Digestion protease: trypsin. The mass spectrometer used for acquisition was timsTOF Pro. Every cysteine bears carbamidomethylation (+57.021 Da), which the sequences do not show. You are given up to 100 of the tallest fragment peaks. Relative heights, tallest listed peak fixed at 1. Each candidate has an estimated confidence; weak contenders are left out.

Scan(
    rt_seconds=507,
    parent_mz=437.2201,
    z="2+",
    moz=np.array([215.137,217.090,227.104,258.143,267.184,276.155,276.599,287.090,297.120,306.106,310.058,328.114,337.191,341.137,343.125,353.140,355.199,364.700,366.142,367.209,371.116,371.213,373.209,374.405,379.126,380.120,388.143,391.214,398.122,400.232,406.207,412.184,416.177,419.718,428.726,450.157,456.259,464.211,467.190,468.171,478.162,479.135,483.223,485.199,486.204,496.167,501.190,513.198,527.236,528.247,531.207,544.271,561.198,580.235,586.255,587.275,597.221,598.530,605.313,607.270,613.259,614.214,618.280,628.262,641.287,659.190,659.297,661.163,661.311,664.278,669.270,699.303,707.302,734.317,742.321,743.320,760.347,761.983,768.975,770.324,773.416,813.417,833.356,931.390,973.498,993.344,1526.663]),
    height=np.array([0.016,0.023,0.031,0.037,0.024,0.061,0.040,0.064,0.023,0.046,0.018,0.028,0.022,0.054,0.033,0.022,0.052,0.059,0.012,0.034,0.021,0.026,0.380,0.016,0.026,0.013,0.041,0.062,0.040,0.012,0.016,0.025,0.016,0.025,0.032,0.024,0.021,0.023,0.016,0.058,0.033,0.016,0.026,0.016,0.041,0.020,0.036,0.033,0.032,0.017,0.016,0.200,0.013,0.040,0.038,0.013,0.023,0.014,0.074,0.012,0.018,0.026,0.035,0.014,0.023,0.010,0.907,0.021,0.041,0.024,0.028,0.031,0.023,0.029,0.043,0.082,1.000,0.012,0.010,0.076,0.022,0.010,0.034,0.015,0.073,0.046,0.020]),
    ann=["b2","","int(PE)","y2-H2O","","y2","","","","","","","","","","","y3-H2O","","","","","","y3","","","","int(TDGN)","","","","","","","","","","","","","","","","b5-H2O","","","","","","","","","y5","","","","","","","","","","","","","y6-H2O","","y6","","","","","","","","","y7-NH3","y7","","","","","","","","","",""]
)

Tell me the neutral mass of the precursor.
872.426 Da, found by subtracting 1.00728 from the m/z and multiplying the difference by 2.

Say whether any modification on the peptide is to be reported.
No, none to report.

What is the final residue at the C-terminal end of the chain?
K = lysine.

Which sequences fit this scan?
LTDGNPEK 99%

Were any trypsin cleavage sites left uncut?
No missed sites.

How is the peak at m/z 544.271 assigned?
m/z: 544.271 | Ion: y5 | Description: the last 5 residues (GNPEK), charge 1+